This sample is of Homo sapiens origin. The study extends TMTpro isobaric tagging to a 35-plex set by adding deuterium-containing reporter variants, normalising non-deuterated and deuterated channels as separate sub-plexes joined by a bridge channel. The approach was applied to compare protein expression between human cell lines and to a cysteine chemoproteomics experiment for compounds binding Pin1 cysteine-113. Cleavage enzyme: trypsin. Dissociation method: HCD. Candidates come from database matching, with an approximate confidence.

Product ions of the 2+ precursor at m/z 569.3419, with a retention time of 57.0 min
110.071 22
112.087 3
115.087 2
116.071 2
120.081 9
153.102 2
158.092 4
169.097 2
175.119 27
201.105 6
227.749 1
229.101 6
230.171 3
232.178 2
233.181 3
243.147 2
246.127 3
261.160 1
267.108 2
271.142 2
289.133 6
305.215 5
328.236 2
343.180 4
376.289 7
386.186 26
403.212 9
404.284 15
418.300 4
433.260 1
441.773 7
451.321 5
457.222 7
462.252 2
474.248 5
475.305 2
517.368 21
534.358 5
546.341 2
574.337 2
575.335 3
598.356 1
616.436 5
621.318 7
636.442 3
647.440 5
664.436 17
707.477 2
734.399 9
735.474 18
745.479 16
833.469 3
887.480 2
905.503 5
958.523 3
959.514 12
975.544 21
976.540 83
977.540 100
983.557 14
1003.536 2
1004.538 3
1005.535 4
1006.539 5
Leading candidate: [+304.2071]-VLFAPMR - 99%
PTMs: a TMTpro tag on the N-terminus
Calculated mass: 1136.6701 Da
Mass error: -0.7 ppm
Backbone bonds with an ion: 5 of 6
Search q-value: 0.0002
Protein match: Major vault protein (MVP, Q14764)
Protein positions: 43-49
Protein's organism: Homo sapiens
Observed mass: 1136.669 Da
Order not fixed by the main ion series: P5-M6
What each peak is:
112.09,imm(R-NH3)
120.08,imm(F)
158.09,y1-NH3
175.12,y1
289.13,y2-NH3
305.22,cleaved tag
376.29,a1
386.19,y3-NH3
403.21,y3
404.28,b1
457.22,y4-NH3
474.25,y4
517.37,b2
621.32,y5
636.44,a3
664.44,b3
707.48,a4
734.40,y6
735.47,b4